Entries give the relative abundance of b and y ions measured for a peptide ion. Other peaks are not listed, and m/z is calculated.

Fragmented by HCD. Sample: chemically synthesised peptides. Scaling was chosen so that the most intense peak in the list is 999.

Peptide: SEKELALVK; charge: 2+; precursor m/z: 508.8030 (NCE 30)
<peaks>
147.113 | 809 (y1)
217.082 | 470 (b2)
246.181 | 400 (y2)
345.177 | 70 (b3)
359.265 | 110 (y3)
400.766 | 999 (y7^2)
430.302 | 180 (y4)
465.287 | 130 (y8^2)
474.219 | 180 (b4)
543.386 | 270 (y5)
587.304 | 110 (b5)
658.341 | 270 (b6)
672.429 | 799 (y6)
771.425 | 430 (b7)
800.524 | 749 (y7)
870.493 | 210 (b8)
</peaks>

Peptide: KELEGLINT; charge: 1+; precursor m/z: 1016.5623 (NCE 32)
<peaks>
234.108 | 70 (y2)
258.145 | 190 (b2)
347.193 | 50 (y3)
371.229 | 270 (b3)
500.271 | 280 (b4)
557.293 | 240 (b5)
646.341 | 20 (y6)
670.377 | 999 (b6)
759.425 | 20 (y7)
783.461 | 639 (b7)
897.504 | 220 (b8)
</peaks>

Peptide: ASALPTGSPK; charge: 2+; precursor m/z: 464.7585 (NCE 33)
<peaks>
147.113 | 30 (y1)
159.076 | 100 (b2)
230.114 | 130 (b3)
244.166 | 230 (y2)
293.663 | 170 (y6^2)
331.198 | 40 (y3)
343.198 | 10 (b4)
350.205 | 20 (y7^2)
388.219 | 50 (y4)
489.267 | 80 (y5)
586.320 | 999 (y6)
699.404 | 100 (y7)
770.441 | 110 (y8)
857.473 | 30 (y9)
</peaks>

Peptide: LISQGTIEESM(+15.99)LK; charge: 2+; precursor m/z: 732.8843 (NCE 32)
<peaks>
147.113 | 120 (y1)
227.175 | 859 (b2)
260.197 | 130 (y2)
314.207 | 170 (b3)
407.232 | 170 (y3)
494.264 | 380 (y4)
499.287 | 30 (b5)
576.284 | 40 (y10^2)
600.335 | 20 (b6)
619.800 | 60 (y11^2)
623.307 | 360 (y5)
752.349 | 689 (y6)
865.434 | 440 (y7)
966.481 | 250 (y8)
1023.503 | 999 (y9)
1151.561 | 100 (y10)
1238.593 | 769 (y11)
1351.677 | 30 (y12)
</peaks>

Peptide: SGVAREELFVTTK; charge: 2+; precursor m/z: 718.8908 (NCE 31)
<peaks>
147.113 | 766 (y1)
244.129 | 67 (b3)
248.160 | 966 (y2)
349.208 | 999 (y3)
448.277 | 166 (y4)
495.256 | 166 (b9^2)
544.790 | 100 (b10^2)
595.314 | 300 (b11^2)
597.330 | 333 (y10^2)
708.429 | 100 (y6)
729.353 | 233 (b7)
842.437 | 466 (b8)
966.514 | 67 (y8)
989.505 | 833 (b9)
1088.573 | 866 (b10)
1189.621 | 533 (b11)
1193.652 | 166 (y10)
1290.669 | 200 (b12)
</peaks>

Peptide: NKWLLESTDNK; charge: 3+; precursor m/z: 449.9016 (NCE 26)
<peaks>
147.113 | 60 (y1)
239.119 | 30 (y4^2)
243.145 | 90 (b2)
261.156 | 300 (y2)
271.658 | 10 (b4^2)
282.635 | 80 (y5^2)
328.200 | 30 (b5^2)
376.183 | 150 (y3)
392.721 | 20 (b6^2)
403.698 | 30 (y7^2)
429.224 | 90 (b3)
477.230 | 200 (y4)
542.309 | 999 (b4)
564.262 | 779 (y5)
617.327 | 40 (y10^2)
655.393 | 280 (b5)
693.305 | 649 (y6)
784.435 | 40 (b6)
806.389 | 90 (y7)
</peaks>

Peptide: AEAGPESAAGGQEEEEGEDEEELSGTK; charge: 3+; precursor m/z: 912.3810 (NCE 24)
<peaks>
147.113 | 140 (y1)
201.087 | 160 (b2)
248.160 | 60 (y2)
272.124 | 140 (b3)
305.182 | 440 (y3)
329.146 | 120 (b4)
392.214 | 639 (y4)
426.198 | 40 (b5)
505.298 | 270 (y5)
555.241 | 320 (b6)
597.262 | 90 (y11^2)
634.341 | 290 (y6)
642.273 | 190 (b7)
661.783 | 130 (y12^2)
713.310 | 410 (b8)
763.383 | 340 (y7)
784.347 | 649 (b9)
790.826 | 60 (y14^2)
841.369 | 190 (b10)
892.426 | 280 (y8)
898.390 | 160 (b11)
919.377 | 40 (y16^2)
947.887 | 90 (y17^2)
976.398 | 270 (y18^2)
1007.453 | 899 (y9)
1011.917 | 180 (y19^2)
1026.449 | 270 (b12)
1047.435 | 80 (y20^2)
1090.951 | 60 (y21^2)
1136.495 | 300 (y10)
1155.491 | 260 (b13)
1193.517 | 999 (y11)
1203.999 | 60 (y23^2)
1232.510 | 100 (y24^2)
1284.534 | 210 (b14)
1322.559 | 410 (y12)
1413.576 | 180 (b15)
1451.602 | 190 (y13)
1542.619 | 100 (b16)
1580.645 | 70 (y14)
</peaks>

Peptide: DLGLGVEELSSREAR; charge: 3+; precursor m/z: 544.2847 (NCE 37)
<peaks>
175.119 | 110 (y1)
229.118 | 280 (b2)
246.156 | 250 (y2)
286.140 | 300 (b3)
375.199 | 30 (y3)
409.728 | 100 (y7^2)
456.245 | 10 (b5)
474.249 | 100 (y8^2)
538.770 | 160 (y9^2)
588.304 | 90 (y10^2)
616.815 | 889 (y11^2)
618.332 | 20 (y5)
673.357 | 170 (y12^2)
684.356 | 40 (b7)
693.349 | 50 (b13^2)
701.868 | 999 (y13^2)
705.364 | 30 (y6)
758.410 | 10 (y14^2)
818.448 | 10 (y7)
947.490 | 10 (y8)
1076.533 | 30 (y9)
</peaks>

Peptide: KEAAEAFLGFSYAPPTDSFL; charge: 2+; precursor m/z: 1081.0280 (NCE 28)
<peaks>
279.170 | 20 (y2)
400.219 | 10 (b4)
529.262 | 20 (b5)
600.299 | 40 (b6)
679.330 | 60 (y6)
747.367 | 60 (b7)
776.383 | 999 (y7)
847.420 | 80 (y8)
860.451 | 90 (b8)
917.473 | 30 (b9)
941.947 | 20 (b18^2)
1064.541 | 60 (b10)
1097.515 | 20 (y10)
1151.573 | 20 (b11)
1314.636 | 30 (b12)
1385.674 | 200 (b13)
</peaks>

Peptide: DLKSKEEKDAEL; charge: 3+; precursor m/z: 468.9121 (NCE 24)
<peaks>
132.102 | 384 (y1)
572.796 | 77 (b10^2)
588.809 | 307 (y10^2)
637.317 | 999 (b11^2)
</peaks>

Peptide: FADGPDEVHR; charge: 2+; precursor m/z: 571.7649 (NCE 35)
<peaks>
175.119 | 410 (y1)
219.113 | 470 (b2)
312.178 | 310 (y2)
328.162 | 10 (y5^2)
334.140 | 160 (b3)
376.688 | 390 (y6^2)
391.161 | 30 (b4)
405.199 | 470 (y7^2)
411.246 | 300 (y3)
462.712 | 160 (y8^2)
498.231 | 90 (y9^2)
540.289 | 470 (y4)
655.316 | 250 (y5)
732.284 | 10 (b7)
752.369 | 460 (y6)
809.390 | 999 (y7)
924.417 | 769 (y8)
995.454 | 210 (y9)
</peaks>